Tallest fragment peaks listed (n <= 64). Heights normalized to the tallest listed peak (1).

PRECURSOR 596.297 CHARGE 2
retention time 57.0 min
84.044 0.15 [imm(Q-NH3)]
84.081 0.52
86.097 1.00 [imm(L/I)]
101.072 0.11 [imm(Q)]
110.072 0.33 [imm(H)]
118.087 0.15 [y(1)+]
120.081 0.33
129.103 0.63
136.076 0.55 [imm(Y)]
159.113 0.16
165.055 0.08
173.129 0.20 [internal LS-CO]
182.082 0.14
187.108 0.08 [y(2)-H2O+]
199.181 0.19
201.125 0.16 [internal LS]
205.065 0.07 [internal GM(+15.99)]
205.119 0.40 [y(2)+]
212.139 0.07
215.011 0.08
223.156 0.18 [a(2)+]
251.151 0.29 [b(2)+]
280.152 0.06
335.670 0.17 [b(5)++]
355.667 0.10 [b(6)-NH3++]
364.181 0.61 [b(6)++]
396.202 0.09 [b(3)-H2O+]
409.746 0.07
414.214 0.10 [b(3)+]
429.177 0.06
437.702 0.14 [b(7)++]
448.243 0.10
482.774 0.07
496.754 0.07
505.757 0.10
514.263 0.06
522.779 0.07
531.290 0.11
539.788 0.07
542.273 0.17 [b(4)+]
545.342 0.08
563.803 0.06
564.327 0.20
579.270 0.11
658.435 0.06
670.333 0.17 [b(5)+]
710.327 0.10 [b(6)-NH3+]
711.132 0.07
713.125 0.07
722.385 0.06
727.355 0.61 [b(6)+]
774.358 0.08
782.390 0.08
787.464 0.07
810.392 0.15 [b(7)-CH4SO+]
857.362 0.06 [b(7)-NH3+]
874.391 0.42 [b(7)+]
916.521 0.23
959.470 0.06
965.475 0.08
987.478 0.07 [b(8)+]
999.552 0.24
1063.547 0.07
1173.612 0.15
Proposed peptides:
- HLYQQGM(+15.99)LSV (0.99)
Modifications: oxidation on M7; Chemical formula: C52H82N14O16S; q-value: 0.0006; Protein: E3 ubiquitin-protein transferase RMND5B (RMND5B, Q96G75)

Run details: Sample species: Homo sapiens. Recorded for this sample: extract: MHC class I immunoprecipitated peptides. Protease: none. The instrument used was orbitrap.